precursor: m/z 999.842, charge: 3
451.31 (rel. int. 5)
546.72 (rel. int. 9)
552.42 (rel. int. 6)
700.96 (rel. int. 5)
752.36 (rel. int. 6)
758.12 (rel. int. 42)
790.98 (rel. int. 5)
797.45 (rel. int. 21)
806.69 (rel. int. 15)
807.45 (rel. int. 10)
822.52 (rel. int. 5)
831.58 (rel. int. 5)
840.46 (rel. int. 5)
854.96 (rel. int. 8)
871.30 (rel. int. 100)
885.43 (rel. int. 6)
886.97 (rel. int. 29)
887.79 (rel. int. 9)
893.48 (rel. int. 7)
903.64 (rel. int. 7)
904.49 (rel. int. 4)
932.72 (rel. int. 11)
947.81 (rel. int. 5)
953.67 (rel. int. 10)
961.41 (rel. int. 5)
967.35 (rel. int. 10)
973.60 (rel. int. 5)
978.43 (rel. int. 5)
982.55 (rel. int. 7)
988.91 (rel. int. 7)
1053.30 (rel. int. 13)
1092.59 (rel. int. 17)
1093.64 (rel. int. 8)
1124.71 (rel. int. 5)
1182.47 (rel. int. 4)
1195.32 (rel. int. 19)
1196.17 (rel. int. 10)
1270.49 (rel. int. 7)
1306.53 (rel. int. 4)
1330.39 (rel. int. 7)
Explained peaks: 451.31 [y1 +K[TMTpro]]; 552.42 [y2 +T]; 752.36 [y4 +AE]; 1092.59 [y8]; 546.72 [y8++]; 854.96 [y14++]; 1053.30 [y18++]; 1182.47 [y21++ +GMA]; 822.52 [b8]; 893.48 [b9 +A]; 831.58 [b17++]; 953.67 [b19++ +DE]; 978.43 [y7-NH3]; 973.60 [b10-NH3]; 1093.64 [y8 isotope]
Putative peptide: LGQHVVGMAPLSVGSLDDEPGGEAETK[TMTpro] (probable, 90%)
Molecular formula: C122[13C]7H210N32[15N]2O45S; Calculated mass: 2996.5086 Da; Explained intensity: 24%; Organism: Homo sapiens

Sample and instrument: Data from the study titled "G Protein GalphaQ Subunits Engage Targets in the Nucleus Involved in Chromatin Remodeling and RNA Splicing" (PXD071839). Sample species: Homo sapiens. Conditions of this sample: strain: HEK293A; material: cells; extract: streptavidin pulldown of biotinylated proteins; multiplexed conditions: Galphaq(Q209L)-TurboID, Galphaq(wild type)-TurboID, TurboID-CaaX control. For digestion, trypsin was used. The spectra come from Orbitrap Fusion, and fragmentation was by CID. MS2 resolution: low (0.5 m/z tolerance).